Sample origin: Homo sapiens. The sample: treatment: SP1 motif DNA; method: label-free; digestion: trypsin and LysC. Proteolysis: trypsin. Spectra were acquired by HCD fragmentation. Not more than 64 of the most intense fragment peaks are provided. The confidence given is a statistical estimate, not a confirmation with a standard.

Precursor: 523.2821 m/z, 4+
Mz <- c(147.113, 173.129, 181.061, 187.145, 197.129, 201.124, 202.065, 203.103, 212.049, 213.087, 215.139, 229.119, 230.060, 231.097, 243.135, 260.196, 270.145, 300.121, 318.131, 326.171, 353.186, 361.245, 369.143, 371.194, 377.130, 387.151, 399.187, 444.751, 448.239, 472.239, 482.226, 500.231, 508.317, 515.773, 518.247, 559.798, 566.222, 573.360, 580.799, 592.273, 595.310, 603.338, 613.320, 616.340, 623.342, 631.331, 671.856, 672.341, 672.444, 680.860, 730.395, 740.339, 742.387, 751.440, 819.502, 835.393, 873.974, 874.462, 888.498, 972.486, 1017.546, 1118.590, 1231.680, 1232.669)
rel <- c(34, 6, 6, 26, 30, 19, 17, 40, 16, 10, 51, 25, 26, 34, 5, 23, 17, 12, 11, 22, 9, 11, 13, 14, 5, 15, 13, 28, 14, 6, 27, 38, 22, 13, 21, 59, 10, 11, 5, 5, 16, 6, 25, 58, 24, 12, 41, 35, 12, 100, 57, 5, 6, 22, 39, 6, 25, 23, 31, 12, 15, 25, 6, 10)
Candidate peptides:
- ITESSLVEITEHKDFTLK (99%)
Formula: C93H152N22O32
Backbone bonds with an ion: 15 of 17
Interpreted peaks: y1 = 147.113 | y2 = 260.196 | y3 = 361.245 | y4 = 508.317 | y5 = 623.342 | y6 = 751.440 | y7 = 888.498 | y7++ = 444.751 | y8 = 1017.546 | y9 = 1118.590 | y9++ = 559.798 | y10 = 1231.680 | y10++ = 616.340 | y11++ = 680.860 | y15++ = 873.974 | b2 = 215.139 | b5 = 518.247 | b6 = 631.331 | b7 = 730.395 | y11-H2O++ = 671.856 | y11-NH3++ = 672.341 | b2-H2O = 197.129 | b3-H2O = 326.171 | b5-H2O = 500.231 | b6-H2O = 613.320 | a2 = 187.145 | a6 = 603.338 | internal SL-CO = 173.129 | internal SL = 201.124 | internal TE-CO = 203.103 | internal TE-H2O = 213.087 | internal VE = 229.119 | internal TE = 231.097 | internal EI = 243.135 | internal TES-H2O = 300.121 | internal TES = 318.131